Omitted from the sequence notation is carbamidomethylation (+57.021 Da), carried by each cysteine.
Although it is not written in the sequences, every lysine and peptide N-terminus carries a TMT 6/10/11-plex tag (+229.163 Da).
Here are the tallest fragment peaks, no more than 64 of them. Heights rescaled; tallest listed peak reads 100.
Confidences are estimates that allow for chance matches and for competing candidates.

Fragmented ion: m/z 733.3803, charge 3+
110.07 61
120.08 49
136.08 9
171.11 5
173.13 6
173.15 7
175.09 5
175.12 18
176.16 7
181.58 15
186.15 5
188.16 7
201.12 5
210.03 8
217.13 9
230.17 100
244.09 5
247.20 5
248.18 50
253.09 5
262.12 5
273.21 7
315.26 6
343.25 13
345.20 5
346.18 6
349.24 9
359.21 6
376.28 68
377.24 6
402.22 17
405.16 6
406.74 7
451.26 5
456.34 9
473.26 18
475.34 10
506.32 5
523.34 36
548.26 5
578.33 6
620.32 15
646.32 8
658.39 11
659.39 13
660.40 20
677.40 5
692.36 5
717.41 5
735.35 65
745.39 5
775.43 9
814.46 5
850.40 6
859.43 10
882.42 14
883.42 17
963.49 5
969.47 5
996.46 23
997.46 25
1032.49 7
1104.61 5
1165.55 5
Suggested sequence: GDAFDFNVSLQDHFK
ID confidence: 0.99
Next best: nothing close
Calculated mass: 2197.1210 Da
Intensity explained: 60%
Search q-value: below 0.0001
Stretches of unproven order: G1-D2, V8-Q11
Fragment matches:
  110.07 imm. H
  120.08 imm. F
  173.13 int SL-CO
  201.12 int SL
  230.17 cleaved tag
  244.09 int QD
  253.09 int DH
  262.12 int FN
  376.28 y1
  402.22 b2
  473.26 b3
  506.32 y2-NH3
  523.34 y2
  620.32 b4
  660.40 y3
  735.35 b5
  775.43 y4
  882.42 b6
  996.46 b7
  997.46 b7 iso1

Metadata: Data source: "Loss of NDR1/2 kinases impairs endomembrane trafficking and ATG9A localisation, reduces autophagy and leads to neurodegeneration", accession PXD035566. organism=Mus musculus. Recorded for this sample: strain: C57BL/6J background; material: hippocampus; time: postnatal day 20; extract: total proteome (phospho-enrichment flow-through), high-pH reversed-phase fraction; tmt mix: 5 control and 5 Ndr1/2 double knockout hippocampi; fraction: high-pH fraction 4. The proteins had been digested by trypsin. Spectra from Orbitrap Eclipse, fragmentation method HCD.